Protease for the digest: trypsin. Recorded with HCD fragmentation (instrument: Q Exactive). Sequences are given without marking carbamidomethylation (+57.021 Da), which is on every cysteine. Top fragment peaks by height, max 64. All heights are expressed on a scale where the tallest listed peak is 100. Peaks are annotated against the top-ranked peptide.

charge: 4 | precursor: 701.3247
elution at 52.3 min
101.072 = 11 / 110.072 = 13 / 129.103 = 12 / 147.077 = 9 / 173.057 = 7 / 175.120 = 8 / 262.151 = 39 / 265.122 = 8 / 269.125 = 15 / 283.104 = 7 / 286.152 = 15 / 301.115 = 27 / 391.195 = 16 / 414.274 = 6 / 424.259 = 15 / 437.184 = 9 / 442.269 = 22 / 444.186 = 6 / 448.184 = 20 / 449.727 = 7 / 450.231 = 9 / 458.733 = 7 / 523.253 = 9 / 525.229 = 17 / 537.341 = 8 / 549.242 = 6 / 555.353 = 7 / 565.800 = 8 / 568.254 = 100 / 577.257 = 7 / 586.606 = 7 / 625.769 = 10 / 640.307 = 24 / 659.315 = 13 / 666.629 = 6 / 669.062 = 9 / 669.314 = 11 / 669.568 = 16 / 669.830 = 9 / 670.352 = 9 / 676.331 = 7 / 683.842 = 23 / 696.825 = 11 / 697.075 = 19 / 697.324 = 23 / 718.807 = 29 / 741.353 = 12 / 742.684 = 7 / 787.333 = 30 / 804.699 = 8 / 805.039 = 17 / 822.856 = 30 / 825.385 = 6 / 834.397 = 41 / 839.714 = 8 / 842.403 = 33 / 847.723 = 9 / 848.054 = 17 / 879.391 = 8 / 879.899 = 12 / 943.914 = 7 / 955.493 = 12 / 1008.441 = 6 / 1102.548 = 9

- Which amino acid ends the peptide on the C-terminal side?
  R, that is, arginine.

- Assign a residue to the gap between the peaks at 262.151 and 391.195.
  Observed difference: 129.044. Matching residue: glutamate (E). Residue mass: 129.043.

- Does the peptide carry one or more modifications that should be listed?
  No modifications to list.

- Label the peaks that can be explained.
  {"175.120": "y1", "262.151": "y2", "391.195": "y3", "577.257": "y5", "568.254": "y10++", "625.769": "y11++", "718.807": "y12++", "787.333": "y13++", "525.229": "y13+++", "822.856": "y14++", "879.391": "y15++", "586.606": "y15+++", "943.914": "y16++", "1008.441": "y17++", "839.714": "y21+++", "669.062": "y22++++", "286.152": "b2", "659.315": "b5", "458.733": "b7++", "523.253": "b8++", "683.842": "b11++", "834.397": "b13++", "742.684": "b18+++", "804.699": "b20+++", "847.723": "b21+++", "269.125": "b2-NH3", "449.727": "b7-H2O++", "825.385": "b13-H2O++", "696.825": "prec-H2O++++", "697.075": "prec-NH3++++", "110.072": "imm. H", "669.314": "y22++++ isotope", "669.568": "y22++++ 2nd isotope", "697.324": "prec-NH3++++ isotope", "805.039": "b20+++ isotope", "848.054": "b21+++ isotope", "879.899": "y15++ isotope"}

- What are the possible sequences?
  ERPFEKEEIAHWDSRDAEADESR
Confidence in the match: 99%
Another precursor seems to contribute: DGQFITTPVSHSGG (2+, m/z 701.83): b2 173.057, b3 301.115, y5 444.186, b4 448.184, y7 640.307, y8 741.353, y9 842.403, y10 955.493